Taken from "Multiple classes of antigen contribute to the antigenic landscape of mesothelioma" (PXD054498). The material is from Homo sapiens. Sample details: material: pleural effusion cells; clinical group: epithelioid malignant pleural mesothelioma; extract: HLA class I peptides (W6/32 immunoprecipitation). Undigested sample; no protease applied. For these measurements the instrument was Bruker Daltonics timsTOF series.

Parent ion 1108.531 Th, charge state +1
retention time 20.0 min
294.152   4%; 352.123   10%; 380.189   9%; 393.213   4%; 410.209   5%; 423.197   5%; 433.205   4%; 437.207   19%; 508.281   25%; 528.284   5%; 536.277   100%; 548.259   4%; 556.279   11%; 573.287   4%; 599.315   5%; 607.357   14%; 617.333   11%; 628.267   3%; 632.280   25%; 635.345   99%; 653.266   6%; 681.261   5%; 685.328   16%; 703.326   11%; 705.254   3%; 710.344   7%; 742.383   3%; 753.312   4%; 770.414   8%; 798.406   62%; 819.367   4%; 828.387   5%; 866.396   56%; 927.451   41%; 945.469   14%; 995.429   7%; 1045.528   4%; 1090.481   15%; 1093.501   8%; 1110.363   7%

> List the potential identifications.
LEHGVVYEY
Probability: 99%

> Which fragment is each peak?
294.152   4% internal-HGV; 352.123   10% unknown; 380.189   9% b(3); 393.213   4% unknown; 410.209   5% unknown; 423.197   5% internal-EHGV; 433.205   4% unknown; 437.207   19% b(4); 508.281   25% a(5); 528.284   5% unknown; 536.277   100% b(5); 548.259   4% unknown; 556.279   11% unknown; 573.287   4% unknown; 599.315   5% unknown; 607.357   14% a(6); 617.333   11% b(6)-H2O; 628.267   3% unknown; 632.280   25% unknown; 635.345   99% b(6); 653.266   6% unknown; 681.261   5% unknown; 685.328   16% unknown; 703.326   11% unknown; 705.254   3% unknown; 710.344   7% unknown; 742.383   3% unknown; 753.312   4% unknown; 770.414   8% a(7); 798.406   62% b(7); 819.367   4% unknown; 828.387   5% unknown; 866.396   56% y(7); 927.451   41% b(8); 945.469   14% unknown; 995.429   7% y(8); 1045.528   4% unknown; 1090.481   15% unknown; 1093.501   8% unknown; 1110.363   7% unknown

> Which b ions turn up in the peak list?
b3, b4, b5, b6, b7 and b8.